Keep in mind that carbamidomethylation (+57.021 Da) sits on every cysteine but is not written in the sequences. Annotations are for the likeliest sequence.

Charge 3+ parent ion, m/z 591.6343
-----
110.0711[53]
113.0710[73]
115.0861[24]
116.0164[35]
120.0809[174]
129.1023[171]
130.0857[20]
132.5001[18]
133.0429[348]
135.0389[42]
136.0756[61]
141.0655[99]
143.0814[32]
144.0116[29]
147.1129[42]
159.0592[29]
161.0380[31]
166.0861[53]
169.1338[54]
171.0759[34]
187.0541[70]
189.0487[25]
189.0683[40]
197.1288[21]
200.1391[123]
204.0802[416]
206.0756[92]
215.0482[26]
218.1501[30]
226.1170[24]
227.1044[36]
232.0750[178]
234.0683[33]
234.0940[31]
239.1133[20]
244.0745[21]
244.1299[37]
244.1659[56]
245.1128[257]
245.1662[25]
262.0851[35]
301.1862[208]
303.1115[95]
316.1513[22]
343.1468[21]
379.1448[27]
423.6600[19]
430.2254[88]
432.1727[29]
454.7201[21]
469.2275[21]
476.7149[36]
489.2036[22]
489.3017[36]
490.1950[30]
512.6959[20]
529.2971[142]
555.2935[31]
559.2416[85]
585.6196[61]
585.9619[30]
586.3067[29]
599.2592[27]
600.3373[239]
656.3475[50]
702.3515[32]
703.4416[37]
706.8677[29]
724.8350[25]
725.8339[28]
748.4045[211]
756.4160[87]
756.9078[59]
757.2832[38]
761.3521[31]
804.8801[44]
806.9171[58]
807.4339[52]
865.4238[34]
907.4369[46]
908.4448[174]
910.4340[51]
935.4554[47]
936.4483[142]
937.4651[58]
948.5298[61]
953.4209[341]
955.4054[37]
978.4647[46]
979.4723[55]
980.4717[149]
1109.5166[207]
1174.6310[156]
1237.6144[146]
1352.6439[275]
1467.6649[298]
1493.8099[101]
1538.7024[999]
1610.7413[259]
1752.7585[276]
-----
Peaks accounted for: imm. H (110.0711); y1-H2O (129.1023); y1-NH3 (130.0857); a1 (133.0429); y1 (147.1129); y2-H2O (200.1391); y2 (218.1501); a2 (234.0940); b2-H2O (244.0745); b2 (262.0851); b3-H2O (343.1468); y5 (489.3017); precursor-H2O+++ (585.6196); precursor-NH3+++ (585.9619); b5 (599.2592); y13++ (656.3475); y7 (703.4416); y14++ (706.8677); y15++ (756.4160); b16-H2O++ (804.8801); y16++ (806.9171); y10 (948.5298); y12 (1174.6310); y15-H2O (1493.8099)
Call: CTVTHPESGTLTGTIAK
Match probability: 0.99
PTMs: only the fixed ones
Chemical formula: C74H125N21O27S
Mass error: +2.0 ppm

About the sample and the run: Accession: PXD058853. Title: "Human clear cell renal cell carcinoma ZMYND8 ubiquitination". The sample analysed here came from Homo sapiens. Protein cleavage by trypsin. Measurements were performed with LTQ Orbitrap Elite as the instrument. Fragment m/z values are singly charged equivalents where a charge could be assigned, and as recorded otherwise.